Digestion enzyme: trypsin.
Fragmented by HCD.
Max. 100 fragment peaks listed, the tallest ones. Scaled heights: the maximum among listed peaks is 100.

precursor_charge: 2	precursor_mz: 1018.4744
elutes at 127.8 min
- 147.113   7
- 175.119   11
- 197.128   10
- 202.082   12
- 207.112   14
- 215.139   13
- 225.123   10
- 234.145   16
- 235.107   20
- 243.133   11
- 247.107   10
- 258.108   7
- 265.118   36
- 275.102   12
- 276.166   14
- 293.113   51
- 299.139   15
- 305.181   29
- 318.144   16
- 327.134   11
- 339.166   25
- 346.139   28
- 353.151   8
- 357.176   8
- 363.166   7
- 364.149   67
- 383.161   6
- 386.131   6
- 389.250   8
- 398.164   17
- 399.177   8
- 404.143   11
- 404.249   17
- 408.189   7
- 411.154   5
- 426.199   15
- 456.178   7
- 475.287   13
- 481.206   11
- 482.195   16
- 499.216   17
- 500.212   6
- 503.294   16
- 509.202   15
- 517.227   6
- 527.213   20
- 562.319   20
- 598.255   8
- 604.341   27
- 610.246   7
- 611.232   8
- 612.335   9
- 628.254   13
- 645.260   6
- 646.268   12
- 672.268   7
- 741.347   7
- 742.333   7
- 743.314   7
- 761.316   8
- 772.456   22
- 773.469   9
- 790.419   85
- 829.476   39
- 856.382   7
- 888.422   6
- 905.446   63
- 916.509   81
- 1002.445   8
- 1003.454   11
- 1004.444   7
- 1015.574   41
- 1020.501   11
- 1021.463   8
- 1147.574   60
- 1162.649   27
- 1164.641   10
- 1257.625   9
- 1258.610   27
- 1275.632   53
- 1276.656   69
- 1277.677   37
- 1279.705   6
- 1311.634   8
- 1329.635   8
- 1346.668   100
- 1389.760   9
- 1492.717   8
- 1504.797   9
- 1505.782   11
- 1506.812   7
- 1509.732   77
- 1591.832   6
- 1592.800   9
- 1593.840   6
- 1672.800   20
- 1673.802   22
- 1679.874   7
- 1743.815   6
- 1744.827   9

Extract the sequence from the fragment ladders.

Neutral precursor mass: 2034.934 Da, from m/z 1018.4744 at charge 2+.

Reading from the C-terminal end, the y series starts at water plus a proton (19.018):
y1 175.119: +156.101 = R
y2 276.166: +101.047 = T
y3 389.250: +113.084 = L/I
y4 503.294: +114.044 = N
y5 604.341: +101.047 = T
y6 790.419: +186.078 = W
y7 905.446: +115.027 = D
y9 1147.574: +242.128 = a gap consistent with E + L/I, or K + N
y10 1275.632: +128.058 = Q
y11 1346.668: +71.036 = A
y12 1509.732: +163.064 = Y
y13 1672.800: +163.068 = Y
From the final y ion to the full peptide (MH+): 363.14 = a gap (residues unknown)

b series (read from the N-terminus; start 1.007, a proton):
b2 293.113: +292.106 = a gap consistent with E + Y
b3 364.149: +71.036 = A
b4 527.213: +163.064 = Y
b6 761.316: +234.103 = a gap consistent with A + Y, or F + S, or H + P

Together the steps give [292.106 Da]AYYAQ[242.128 Da]DWTNLTR, with each open stretch written as its mass. L is written for L/I.

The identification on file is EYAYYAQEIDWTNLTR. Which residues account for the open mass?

The gap of 292.106 is EY, calculated 292.106.
The gap of 242.128 is EI, calculated 242.127.
Peptide mass: 2034.932 Da (calculated).

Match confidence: 0.99
Assignments: 175.12 (y_1), 197.13 (internal LT-18), 207.11 (internal YA-28), 215.14 (internal LT), 235.11 (internal YA), 258.11 (internal QE), 265.12 (a_2), 275.10 (b_2-18), 276.17 (y_2), 293.11 (b_2), 299.14 (internal YY-28), 327.13 (internal YY), 346.14 (b_3-18), 363.17 (internal YAQ), 364.15 (b_3), 389.25 (y_3), 499.22 (a_4), 503.29 (y_4), 509.20 (b_4-18), 527.21 (b_4), 604.34 (y_5), 672.27 (b_5-18), 761.32 (b_6), 790.42 (y_6), 888.42 (y_7-17), 905.45 (y_7), 1147.57 (y_9), 1257.63 (y_10-18), 1258.61 (y_10-17), 1275.63 (y_10), 1329.64 (y_11-17), 1346.67 (y_11), 1492.72 (y_12-17), 1509.73 (y_12), 1672.80 (y_13), 1673.80 (y_13 13C)
Probable co-eluting peptide: ELNSSDLNFVSGPLSAVASK [z=2] - 147.11 (y_1), 234.15 (y_2), 243.13 (b_2), 305.18 (y_3), 357.18 (b_3), 404.25 (y_4), 475.29 (y_5), 562.32 (y_6), 646.27 (b_6), 772.46 (y_8), 829.48 (y_9), 916.51 (y_10), 1015.57 (y_11), 1162.65 (y_12), 1504.80 (y_15), 1591.83 (y_16)